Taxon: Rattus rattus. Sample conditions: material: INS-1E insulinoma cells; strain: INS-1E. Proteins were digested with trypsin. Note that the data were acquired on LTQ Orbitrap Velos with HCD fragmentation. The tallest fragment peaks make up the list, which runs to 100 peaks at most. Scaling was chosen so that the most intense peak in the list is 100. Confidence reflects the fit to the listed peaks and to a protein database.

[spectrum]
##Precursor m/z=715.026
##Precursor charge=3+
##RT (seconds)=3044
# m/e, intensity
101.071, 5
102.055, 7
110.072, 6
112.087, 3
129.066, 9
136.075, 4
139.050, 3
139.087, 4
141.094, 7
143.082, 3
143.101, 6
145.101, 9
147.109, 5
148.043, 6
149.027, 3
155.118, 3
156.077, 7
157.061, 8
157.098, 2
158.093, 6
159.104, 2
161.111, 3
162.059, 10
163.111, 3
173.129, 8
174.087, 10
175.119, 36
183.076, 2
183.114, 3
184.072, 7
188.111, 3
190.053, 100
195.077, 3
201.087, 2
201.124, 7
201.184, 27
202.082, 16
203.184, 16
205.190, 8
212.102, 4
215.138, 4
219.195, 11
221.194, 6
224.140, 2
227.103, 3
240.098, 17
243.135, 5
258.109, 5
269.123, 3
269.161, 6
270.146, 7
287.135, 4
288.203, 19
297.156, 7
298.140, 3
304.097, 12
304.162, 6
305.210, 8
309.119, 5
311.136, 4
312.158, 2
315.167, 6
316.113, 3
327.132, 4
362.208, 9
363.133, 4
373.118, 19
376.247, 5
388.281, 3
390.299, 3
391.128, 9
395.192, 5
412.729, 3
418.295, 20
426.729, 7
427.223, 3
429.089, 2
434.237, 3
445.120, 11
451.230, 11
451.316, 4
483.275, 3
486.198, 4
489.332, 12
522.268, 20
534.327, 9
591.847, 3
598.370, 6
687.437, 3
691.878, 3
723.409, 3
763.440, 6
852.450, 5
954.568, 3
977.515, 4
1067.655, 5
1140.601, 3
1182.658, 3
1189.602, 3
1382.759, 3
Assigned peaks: 101.071 immonium Q, 102.055 immonium E, 112.087 immonium R-NH3, 158.093 y1-NH3, 162.059 a1, 175.119 y1, 190.053 b1, 240.098 b2-CH4SO, 287.135 y2-NH3, 297.156 internal-NSL-H2O, 304.097 b2, 304.162 y2, 305.210 cleaved tag, 315.167 internal-NSL, 316.113 internal-AED, 327.132 b3-CH4SO, 363.133 a3, 373.118 b3-H2O, 391.128 b3, 451.230 y3, 486.198 b4-H2O, 522.268 y4, 534.327 y6^2+, 591.847 y7^2+, 691.878 y9^2+, 954.568 y5, 977.515 y14^2+, 1067.655 y6, 1382.759 y9
Candidates, best first:
#1 (+42.01)-M(+15.99)NSLEQAEDLK(+304.21)AFER	0.99
Modified residues: acetylation on the N-terminus, oxidation on M1 and an iTRAQ 8-plex tag on K11
Theoretical neutral mass: 2142.0570 Da
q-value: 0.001
Neutral mass: 2142.056 Da